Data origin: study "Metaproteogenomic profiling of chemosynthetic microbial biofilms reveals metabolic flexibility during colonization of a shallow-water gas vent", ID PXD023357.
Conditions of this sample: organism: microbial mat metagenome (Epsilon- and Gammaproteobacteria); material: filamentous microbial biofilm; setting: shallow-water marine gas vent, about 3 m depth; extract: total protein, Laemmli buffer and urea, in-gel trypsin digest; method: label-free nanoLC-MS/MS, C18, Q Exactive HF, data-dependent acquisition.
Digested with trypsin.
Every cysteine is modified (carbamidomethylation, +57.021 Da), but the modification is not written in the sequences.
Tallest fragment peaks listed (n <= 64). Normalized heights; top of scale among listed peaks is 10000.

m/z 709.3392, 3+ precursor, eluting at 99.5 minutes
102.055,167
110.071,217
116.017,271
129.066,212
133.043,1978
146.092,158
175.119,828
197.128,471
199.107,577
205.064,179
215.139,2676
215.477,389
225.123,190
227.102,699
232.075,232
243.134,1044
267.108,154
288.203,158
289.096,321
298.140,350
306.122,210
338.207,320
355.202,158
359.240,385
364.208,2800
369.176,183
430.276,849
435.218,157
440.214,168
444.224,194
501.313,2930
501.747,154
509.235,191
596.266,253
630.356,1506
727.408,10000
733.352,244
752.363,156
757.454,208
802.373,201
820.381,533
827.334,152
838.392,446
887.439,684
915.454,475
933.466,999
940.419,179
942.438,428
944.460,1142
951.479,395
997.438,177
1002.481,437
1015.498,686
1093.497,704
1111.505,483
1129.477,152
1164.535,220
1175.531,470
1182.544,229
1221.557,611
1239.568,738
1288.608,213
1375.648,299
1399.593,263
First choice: EILEEHSLCAGCPEAAALR (80%); else ELLEEHSLCAGCPEAAALR (20%)
Ion assignments (top candidate): y7 at 727.408, y5 at 501.313, y7++ at 364.208, a2 at 215.139, imm. C(cam) at 133.043, y6 at 630.356, y9 at 944.460, b2 at 243.134, b8-H2O at 933.466, y4 at 430.276, y1 at 175.119, b11 at 1239.568, b9-H2O at 1093.497, int(PE) at 227.102, y10 at 1015.498, y8 at 887.439, b11-H2O at 1221.557, int(PE-CO) at 199.107, b7-H2O at 820.381, b9 at 1111.505, y11 at 1175.531, b7 at 838.392, y17++ at 942.438, b8 at 951.479, y3 at 359.240, int(PEA) at 298.140, int(CAG) at 289.096, b3-H2O at 338.207, y13 at 1375.648, b12 at 1399.593, b6-H2O at 733.352, int(CA) at 232.075, b10 at 1182.544, b10-H2O at 1164.535, imm. H at 110.071, y12 at 1288.608, int(AG) at 129.066, y8++ at 444.224, int(LEEH) at 509.235, b2-H2O at 225.123, int(PEAA) at 369.176, int(PEAAA) at 440.214, a1 at 102.055, y7-H2O++ at 355.202, y2 at 288.203, y8-H2O++ at 435.218, int(EH) at 267.108